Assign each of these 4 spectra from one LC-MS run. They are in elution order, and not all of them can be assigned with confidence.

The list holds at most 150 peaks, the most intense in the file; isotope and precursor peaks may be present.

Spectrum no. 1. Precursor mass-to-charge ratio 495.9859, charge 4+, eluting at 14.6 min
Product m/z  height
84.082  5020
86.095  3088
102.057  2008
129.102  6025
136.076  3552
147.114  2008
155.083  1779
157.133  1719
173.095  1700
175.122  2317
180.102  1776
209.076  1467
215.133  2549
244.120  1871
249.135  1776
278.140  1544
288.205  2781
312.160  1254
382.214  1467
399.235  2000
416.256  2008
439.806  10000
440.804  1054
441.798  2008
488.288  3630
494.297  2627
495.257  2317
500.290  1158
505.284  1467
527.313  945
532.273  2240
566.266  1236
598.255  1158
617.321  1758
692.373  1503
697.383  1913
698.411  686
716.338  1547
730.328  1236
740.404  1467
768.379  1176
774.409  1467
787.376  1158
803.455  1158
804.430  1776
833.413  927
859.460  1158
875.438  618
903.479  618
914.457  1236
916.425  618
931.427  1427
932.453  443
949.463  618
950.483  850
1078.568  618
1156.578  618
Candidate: no peptide assigned
Neutral mass: 1979.914 Da

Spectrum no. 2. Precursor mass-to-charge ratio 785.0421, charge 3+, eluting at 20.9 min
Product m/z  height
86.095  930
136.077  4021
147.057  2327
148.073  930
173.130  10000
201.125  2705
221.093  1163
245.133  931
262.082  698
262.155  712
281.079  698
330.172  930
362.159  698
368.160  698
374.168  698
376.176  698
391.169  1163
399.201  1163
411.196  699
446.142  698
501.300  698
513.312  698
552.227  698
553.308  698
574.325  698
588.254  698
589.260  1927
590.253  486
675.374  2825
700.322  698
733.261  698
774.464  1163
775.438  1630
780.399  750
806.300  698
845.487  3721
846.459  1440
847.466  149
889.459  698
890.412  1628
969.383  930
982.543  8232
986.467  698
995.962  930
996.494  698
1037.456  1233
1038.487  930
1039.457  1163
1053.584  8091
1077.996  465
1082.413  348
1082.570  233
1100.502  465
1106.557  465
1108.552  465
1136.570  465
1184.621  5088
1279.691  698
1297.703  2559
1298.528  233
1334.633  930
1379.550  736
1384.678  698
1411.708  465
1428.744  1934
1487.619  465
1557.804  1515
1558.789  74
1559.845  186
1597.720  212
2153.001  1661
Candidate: no peptide assigned
Neutral mass: 2352.104 Da

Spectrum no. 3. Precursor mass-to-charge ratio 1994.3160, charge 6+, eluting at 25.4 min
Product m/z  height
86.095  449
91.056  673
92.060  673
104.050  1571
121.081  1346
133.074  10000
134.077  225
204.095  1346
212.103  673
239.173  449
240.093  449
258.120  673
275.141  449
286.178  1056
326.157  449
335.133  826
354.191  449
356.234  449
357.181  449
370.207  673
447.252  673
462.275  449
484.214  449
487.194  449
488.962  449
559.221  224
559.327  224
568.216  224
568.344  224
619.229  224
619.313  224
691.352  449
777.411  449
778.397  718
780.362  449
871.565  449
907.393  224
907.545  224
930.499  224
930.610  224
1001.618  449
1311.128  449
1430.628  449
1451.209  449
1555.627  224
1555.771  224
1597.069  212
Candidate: unidentified
Neutral mass: 11959.852 Da

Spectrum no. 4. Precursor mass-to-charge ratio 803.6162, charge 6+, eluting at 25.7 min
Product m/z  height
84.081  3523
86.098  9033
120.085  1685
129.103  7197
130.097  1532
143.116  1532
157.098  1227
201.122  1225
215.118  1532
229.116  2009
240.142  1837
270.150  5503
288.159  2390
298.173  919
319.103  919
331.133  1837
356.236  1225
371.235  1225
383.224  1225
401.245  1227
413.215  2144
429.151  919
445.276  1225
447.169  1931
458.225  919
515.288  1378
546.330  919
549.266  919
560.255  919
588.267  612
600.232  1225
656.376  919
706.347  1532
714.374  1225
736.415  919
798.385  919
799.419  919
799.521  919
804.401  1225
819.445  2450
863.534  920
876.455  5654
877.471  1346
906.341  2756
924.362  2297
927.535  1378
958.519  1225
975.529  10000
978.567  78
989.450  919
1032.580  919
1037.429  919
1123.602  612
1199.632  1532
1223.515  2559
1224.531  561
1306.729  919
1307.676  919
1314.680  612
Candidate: no confident match
Neutral mass: 4815.654 Da

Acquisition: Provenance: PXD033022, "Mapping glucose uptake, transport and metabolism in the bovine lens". Sample: Bos taurus. The study maps glucose uptake, transport and metabolism across regions of ex vivo cultured bovine lenses, using MALDI imaging of stable isotope-labelled glucose metabolites over incubation times. A gel-based proteomics arm detects glucose transporters (GLUTs) in micro-dissected epithelium and fibre cell regions of fresh lenses. Protein cleavage by trypsin. Which instrument? TripleTOF 5600.